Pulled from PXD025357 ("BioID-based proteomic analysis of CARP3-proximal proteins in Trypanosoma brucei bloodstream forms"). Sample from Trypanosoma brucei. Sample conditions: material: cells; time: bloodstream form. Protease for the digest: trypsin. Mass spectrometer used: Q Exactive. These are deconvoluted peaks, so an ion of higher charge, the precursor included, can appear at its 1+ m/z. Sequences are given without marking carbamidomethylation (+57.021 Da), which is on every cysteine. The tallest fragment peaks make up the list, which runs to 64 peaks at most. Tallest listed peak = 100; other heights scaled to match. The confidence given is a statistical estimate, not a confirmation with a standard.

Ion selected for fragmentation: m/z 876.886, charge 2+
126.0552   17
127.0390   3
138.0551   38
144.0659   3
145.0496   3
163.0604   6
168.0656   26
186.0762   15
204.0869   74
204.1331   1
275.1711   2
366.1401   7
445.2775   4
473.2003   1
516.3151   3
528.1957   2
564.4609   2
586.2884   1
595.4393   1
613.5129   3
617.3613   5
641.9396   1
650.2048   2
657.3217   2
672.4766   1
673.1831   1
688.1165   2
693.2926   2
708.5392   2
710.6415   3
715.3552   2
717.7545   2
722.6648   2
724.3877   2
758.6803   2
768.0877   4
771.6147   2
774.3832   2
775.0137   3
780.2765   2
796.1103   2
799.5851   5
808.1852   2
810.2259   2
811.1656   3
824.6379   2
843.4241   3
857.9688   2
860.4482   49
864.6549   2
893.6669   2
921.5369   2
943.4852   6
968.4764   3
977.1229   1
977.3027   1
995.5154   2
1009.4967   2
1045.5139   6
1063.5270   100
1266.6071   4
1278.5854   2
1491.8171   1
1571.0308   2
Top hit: N[Glycan:HexNAc2Hex3]ETAGIAGK, fairly high, 90%
Monoisotopic mass: 1751.7572 Da; Explained intensity: 73%; Backbone bonds with an ion: 6 of 8; From protein: Variant surface glycoprotein MITAT 1.2 (P26332); Location: 289-297; Residues whose order the peaks leave open: N1-E2, G8-K9
Assignments:
126.0552   17 "n/a"
127.0390   3 "n/a"
138.0551   38 "HexNAc fragment"
144.0659   3 "HexNAc fragment"
145.0496   3 "n/a"
163.0604   6 "n/a"
168.0656   26 "HexNAc-2H2O"
186.0762   15 "HexNAc-H2O"
204.0869   74 "HexNAc"
204.1331   1 "y2"
275.1711   2 "y3"
366.1401   7 "HexHexNAc"
445.2775   4 "y5"
473.2003   1 "b5"
516.3151   3 "y6"
528.1957   2 "Hex2HexNAc"
564.4609   2 "n/a"
586.2884   1 "b6"
595.4393   1 "n/a"
613.5129   3 "n/a"
617.3613   5 "y7"
641.9396   1 "n/a"
650.2048   2 "n/a"
657.3217   2 "b7"
672.4766   1 "n/a"
673.1831   1 "n/a"
688.1165   2 "n/a"
693.2926   2 "n/a"
708.5392   2 "n/a"
710.6415   3 "n/a"
715.3552   2 "n/a"
717.7545   2 "n/a"
722.6648   2 "n/a"
724.3877   2 "n/a"
758.6803   2 "n/a"
768.0877   4 "n/a"
771.6147   2 "n/a"
774.3832   2 "n/a"
775.0137   3 "n/a"
780.2765   2 "n/a"
796.1103   2 "n/a"
799.5851   5 "n/a"
808.1852   2 "n/a"
810.2259   2 "n/a"
811.1656   3 "n/a"
824.6379   2 "n/a"
843.4241   3 "n/a"
857.9688   2 "n/a"
860.4482   49 "Y0"
864.6549   2 "n/a"
893.6669   2 "n/a"
921.5369   2 "n/a"
943.4852   6 "n/a"
968.4764   3 "n/a"
977.1229   1 "n/a"
977.3027   1 "n/a"
995.5154   2 "n/a"
1009.4967   2 "n/a"
1045.5139   6 "n/a"
1063.5270   100 "Y1"
1266.6071   4 "Y2"
1278.5854   2 "n/a"
1491.8171   1 "n/a"
1571.0308   2 "n/a"